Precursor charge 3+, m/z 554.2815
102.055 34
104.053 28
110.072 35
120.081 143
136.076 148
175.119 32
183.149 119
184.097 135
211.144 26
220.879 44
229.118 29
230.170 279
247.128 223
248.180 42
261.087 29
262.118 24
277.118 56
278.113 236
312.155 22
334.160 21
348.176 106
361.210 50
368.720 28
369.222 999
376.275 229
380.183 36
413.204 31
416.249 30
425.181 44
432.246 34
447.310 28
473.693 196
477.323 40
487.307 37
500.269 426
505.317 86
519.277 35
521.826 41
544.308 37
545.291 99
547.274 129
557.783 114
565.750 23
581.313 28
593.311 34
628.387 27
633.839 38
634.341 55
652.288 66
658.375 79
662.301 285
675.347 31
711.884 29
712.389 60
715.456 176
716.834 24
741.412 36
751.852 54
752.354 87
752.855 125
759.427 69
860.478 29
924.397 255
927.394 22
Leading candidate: (+229.16)-MADDFDPIEK(+229.16) with a sodium ion in place of a proton (+21.982 Da) (unlocalised)
How sure: fairly confident
Observed mass: 1659.823 Da
Peak assignments: 102.06: imm(E), 104.05: imm(M), 120.08: imm(F), 230.17: intact tag, 361.21: b_1+, 376.28: y_1+, 432.25: b_2+, 487.31: y_2-H2O+, 500.27: y_6++, 505.32: y_2+, 519.28: a_3+, 547.27: b_3+, 557.78: y_7++, 662.30: b_4+, 715.46: y_4+

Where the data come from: Species sampled: Oceanidesulfovibrio marinus. Sample details: run type: fraction series; strain: CS1; material: cells. Proteins were proteolysed with trypsin. Setup: Q Exactive Plus, HCD.